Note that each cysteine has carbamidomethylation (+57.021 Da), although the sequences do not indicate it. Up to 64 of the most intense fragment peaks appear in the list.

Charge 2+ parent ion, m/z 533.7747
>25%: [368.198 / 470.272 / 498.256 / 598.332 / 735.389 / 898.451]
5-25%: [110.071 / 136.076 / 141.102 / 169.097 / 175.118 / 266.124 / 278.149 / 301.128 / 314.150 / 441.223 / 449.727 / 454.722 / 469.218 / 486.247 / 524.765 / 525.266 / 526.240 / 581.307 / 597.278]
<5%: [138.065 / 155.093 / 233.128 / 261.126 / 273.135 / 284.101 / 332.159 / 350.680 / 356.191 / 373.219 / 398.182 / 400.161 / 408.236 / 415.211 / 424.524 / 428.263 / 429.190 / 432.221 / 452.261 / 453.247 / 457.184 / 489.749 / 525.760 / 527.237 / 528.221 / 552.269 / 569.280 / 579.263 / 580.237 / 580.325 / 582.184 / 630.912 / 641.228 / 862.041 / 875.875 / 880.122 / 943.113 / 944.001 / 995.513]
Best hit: APYHQPPTR (99%)
PTMs: none
Precursor error: -0.7 ppm
Matched intensity: 85%
Backbone bonds with an ion: 7 of 8
Precursor neutral mass: 1065.535 Da
Identified fragments: 110.071: immonium H | 136.076: immonium Y | 141.102: a2 | 169.097: b2 | 175.118: y1 | 266.124: HQ internal | 273.135: YH-CO internal | 301.128: YH internal | 314.150: b3-H2O | 332.159: b3 | 356.191: y3-NH3 | 368.198: y6 2+ | 373.219: y3 | 398.182: PYH internal | 429.190: YHQ internal | 441.223: a4 | 449.727: y7 2+ | 452.261: y4-H2O | 453.247: y4-NH3 | 469.218: b4 | 470.272: y4 | 498.256: y8 2+ | 524.765: precursor-H2O 2+ | 525.266: precursor-NH3 2+ | 526.240: PYHQ internal | 569.280: a5 | 579.263: b5-H2O | 581.307: y5-NH3 | 597.278: b5 | 598.332: y5 | 735.389: y6 | 898.451: y7

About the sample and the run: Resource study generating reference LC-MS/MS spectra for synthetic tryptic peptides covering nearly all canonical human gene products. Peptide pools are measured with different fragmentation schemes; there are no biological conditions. Sample conditions: run type: standard. The data were collected using HCD fragmentation. Origin: chemical peptide synthesis.